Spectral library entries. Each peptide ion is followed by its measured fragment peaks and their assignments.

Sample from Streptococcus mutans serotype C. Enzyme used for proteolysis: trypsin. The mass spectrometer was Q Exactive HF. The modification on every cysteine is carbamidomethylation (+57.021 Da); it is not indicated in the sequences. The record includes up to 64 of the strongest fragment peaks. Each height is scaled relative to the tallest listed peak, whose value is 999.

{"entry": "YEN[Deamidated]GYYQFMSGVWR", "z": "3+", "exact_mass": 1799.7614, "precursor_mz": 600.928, "mass": [129.102,132.102,136.076,145.061,147.113,159.092,175.119,181.096,185.165,187.107,201.123,202.085,203.118,213.160,231.114,251.121,265.117,279.170,283.142,292.129,293.110,297.679,299.141,322.186,327.134,328.187,336.118,344.171,360.189,361.199,411.735,419.154,420.148,427.267,428.179,447.153,455.192,460.264,465.163,466.253,471.188,499.182,517.288,518.284,556.270,583.206,594.345,604.320,610.213,628.225,709.371,735.359,763.285,791.284,816.385,822.464,864.409,882.429,884.428,916.451,919.346,993.457,1010.477,1079.519], "relInt": [110,81,999,20,20,102,142,23,176,76,54,23,87,109,26,27,120,52,28,91,47,46,59,24,44,200,94,145,20,97,22,98,23,19,21,108,23,48,29,26,57,29,251,27,21,57,83,681,72,111,65,405,23,22,20,20,22,406,21,71,58,28,51,23], "assignment": ["","","immonium Y","internal SG","","immonium W","y1","","","","","","","","","","a2","","","internal YQ","b2","","internal YY-CO","","internal YY","","internal N[Deamidated]GY","y2-NH3","","y2","","","","","","b4-H2O","internal YYQ","y3","b4","","","internal N[Deamidated]GYY","y4","","","","","y5","b5-H2O","b5","","y6","","b6","","","y7-H2O","y7","","","b7","y8-NH3","y8",""]}
Assignment confidence: very strong, 98%

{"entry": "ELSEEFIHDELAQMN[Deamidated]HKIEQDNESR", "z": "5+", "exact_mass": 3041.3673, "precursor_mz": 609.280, "mass": [215.139,216.740,216.765,217.081,225.099,225.124,235.143,243.134,253.093,260.196,262.149,266.161,312.154,346.125,391.194,446.262,495.223,505.235,506.231,517.297,559.775,618.345,619.794,620.261,628.305,642.294,676.814,677.308,685.816,721.854,742.332,743.333,748.322,751.339,753.323,755.371,765.412,770.372,771.329,781.897,782.403,798.354,806.373,806.856,832.912,836.351,837.340,877.357,882.363,884.405,885.432,889.496,927.536,949.439,950.430,955.445,987.412,988.388,990.446,995.446,1062.502,1063.500,1100.485,1118.536], "relInt": [999,254,153,675,197,289,109,98,205,228,514,126,280,119,99,101,187,476,203,126,125,455,109,362,969,113,114,126,430,90,108,117,205,348,232,88,692,222,238,290,412,93,94,114,89,116,204,628,91,99,95,221,107,290,455,113,367,158,834,115,185,322,234,433], "assignment": ["a2","","","internal SE","internal HD-CO","b2-H2O","","b2","internal HD","","y2","internal HK","b3-H2O","internal SEE","y3","","internal IHDE","y4","","","y9++","","y10-NH3++","y5","y10++","","y11-H2O++","y11-NH3++","y11++","","y12-H2O++","","y6","y12++","","","","","","","","","","y13-NH3++","","","","y7","","","","","","","","","","","y8","","","","b9","y9"]}
Assignment confidence: very strong, 98%